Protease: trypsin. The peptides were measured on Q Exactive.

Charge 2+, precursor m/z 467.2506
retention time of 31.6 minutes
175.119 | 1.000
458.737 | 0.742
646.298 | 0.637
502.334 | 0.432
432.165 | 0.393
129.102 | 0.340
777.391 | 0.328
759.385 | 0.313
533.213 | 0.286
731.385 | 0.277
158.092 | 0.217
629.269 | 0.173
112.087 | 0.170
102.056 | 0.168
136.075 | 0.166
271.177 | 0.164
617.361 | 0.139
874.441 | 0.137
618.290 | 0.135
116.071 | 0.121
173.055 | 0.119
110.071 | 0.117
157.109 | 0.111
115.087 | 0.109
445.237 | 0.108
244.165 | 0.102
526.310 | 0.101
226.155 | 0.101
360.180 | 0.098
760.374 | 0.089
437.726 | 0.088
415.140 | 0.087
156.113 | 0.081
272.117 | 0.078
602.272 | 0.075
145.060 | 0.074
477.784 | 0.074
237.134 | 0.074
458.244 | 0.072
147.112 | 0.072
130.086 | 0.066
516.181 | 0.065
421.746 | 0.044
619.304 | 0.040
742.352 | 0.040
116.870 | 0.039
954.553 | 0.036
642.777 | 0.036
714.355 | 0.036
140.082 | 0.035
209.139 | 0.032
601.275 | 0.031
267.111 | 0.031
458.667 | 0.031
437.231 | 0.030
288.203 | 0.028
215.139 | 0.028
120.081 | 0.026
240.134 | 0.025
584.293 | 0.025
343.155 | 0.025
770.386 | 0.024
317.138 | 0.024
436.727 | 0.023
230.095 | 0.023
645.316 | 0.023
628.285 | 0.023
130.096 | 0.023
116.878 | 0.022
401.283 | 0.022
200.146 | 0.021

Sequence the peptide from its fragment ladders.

With a charge of 2+, the precursor at m/z 467.2506 amounts to 932.487 Da as a neutral molecule.

The y-ion series, read from the C-terminus, with a start of 19.018 (water plus a proton):
y1 175.119: +156.101 = R
y2 288.203: +113.084 = L/I
y3 401.283: +113.080 = L/I
y4 502.334: +101.051 = T
y5 617.361: +115.027 = D
y6 777.391: +160.030 = C(+57.02)
Whole peptide (MH+) minus the last y ion: 156.10 = R

b ladder, starting at 1.007 for a proton, read from the N-terminus:
b2 317.138: +316.131 = a gap that fits C(+57.02) + R (order open)
b3 432.165: +115.027 = D
b4 533.213: +101.048 = T
b5 646.298: +113.085 = L/I
b6 759.385: +113.087 = L/I
Gap from the last b ion to MH+ - H2O: 156.10 = R

We match the spectrum to RC(cam)DTLIR, calculated mass 932.486 Da. Note that the steps do not separate L from I.

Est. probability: 99%
Ion assignments: 112.087 is imm R-NH3, 157.109 is y(1)-H2O, 158.092 is y(1)-NH3, 175.119 is y(1), 215.139 is int(TL), 267.111 is b(4)++, 271.177 is y(2)-NH3, 288.203 is y(2), 317.138 is b(2), 401.283 is y(3), 415.140 is b(3)-NH3, 432.165 is b(3), 458.244 is parent-H2O++, 458.737 is parent-NH3++, 502.334 is y(4), 516.181 is b(4)-NH3, 533.213 is b(4), 617.361 is y(5), 628.285 is b(5)-H2O, 629.269 is b(5)-NH3, 646.298 is b(5), 731.385 is a(6), 742.352 is b(6)-NH3, 759.385 is b(6), 777.391 is y(6)